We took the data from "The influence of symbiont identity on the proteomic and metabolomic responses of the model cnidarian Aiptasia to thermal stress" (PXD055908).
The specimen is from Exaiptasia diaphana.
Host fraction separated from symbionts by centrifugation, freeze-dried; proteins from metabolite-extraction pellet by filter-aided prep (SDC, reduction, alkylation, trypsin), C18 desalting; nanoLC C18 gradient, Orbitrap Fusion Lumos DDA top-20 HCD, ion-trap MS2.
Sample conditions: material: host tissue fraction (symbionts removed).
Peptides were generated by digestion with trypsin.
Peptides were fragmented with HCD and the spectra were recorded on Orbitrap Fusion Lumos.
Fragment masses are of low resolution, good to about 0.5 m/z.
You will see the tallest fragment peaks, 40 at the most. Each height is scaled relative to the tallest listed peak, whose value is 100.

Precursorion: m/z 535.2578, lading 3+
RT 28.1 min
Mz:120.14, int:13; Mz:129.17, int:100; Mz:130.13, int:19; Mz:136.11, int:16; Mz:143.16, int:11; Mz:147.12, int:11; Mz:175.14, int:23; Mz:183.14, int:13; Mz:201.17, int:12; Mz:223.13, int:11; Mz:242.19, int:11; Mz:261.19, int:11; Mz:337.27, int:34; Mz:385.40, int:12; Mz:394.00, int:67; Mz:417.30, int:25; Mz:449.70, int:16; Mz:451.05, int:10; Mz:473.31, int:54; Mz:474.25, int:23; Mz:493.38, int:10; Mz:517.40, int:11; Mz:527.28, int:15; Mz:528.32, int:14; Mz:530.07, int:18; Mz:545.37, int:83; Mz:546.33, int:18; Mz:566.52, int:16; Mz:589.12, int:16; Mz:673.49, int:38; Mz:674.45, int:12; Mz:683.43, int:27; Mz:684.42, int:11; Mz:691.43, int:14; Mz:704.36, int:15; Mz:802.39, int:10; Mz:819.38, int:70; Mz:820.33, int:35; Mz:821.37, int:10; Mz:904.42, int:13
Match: KNEFGDETPIPDGGK - very likely, 90%
PTMs: none
Intensity explained: 30%
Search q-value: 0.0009
Observed mass: 1602.752 Da
Order taken from the database: K1-D6, E7-T8, P9-I10, P11-D12
Annotation: 120.14 immonium F, 129.17 y(1)-H2O+, 147.12 y(1)+, 261.19 y(3)+, 473.31 y(5)+, 474.25 y(5)+ iso1, 566.52 b(10)++, 683.43 y(7)+, 684.42 y(7)+ iso1, 691.43 b(6)+, 802.39 b(7)-H2O+